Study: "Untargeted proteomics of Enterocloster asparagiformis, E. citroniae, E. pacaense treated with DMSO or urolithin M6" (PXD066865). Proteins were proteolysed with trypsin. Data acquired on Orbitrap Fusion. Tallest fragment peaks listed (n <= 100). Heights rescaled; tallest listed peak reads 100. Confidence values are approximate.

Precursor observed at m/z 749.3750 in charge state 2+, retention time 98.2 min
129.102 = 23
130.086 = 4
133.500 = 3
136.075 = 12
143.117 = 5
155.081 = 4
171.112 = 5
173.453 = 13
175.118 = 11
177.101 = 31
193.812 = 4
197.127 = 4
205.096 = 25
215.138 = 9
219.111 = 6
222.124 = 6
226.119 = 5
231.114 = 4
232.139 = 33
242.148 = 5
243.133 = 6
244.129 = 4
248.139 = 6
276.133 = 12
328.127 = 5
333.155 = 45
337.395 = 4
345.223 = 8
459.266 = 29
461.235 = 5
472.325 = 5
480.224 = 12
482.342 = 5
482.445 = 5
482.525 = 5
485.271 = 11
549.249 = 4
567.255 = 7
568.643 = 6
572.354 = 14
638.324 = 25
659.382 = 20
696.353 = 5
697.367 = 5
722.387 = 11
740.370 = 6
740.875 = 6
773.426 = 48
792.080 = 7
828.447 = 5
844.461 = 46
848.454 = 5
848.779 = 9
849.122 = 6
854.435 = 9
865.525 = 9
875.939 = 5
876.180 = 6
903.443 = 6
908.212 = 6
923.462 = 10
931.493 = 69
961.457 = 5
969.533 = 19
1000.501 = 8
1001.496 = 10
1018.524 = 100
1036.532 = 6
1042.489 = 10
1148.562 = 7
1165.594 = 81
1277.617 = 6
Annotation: y1 175.118; y2 232.139; y3 345.223; y4 459.266; y5 572.354; y6 659.382; y7 773.426; y8 844.461; y9 931.493; y10 1018.524; y11 1165.594; b2 205.096; b3 333.155; b4 480.224; b5 567.255; y10-NH3 1001.496; y11-NH3 1148.562; y12-H2O^2+ 638.324; b5-H2O 549.249; a2 177.101; p-H2O^2+ 740.370; int. IG-CO 143.117; int. IG 171.112; int. FQ-CO 248.139; int. FQ 276.133; p-H2O^2+ iso1 740.875
Candidate: GFQFSSANSINIGR
Probability correct: 0.99
PTMs: none | Molecular formula: C65H100N20O21 | Calculated monoisotopic mass: 1496.7372 Da | Precursor error: -1.2 ppm | Bond coverage: 12 of 13 | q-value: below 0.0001 | Observed mass: 1496.735 Da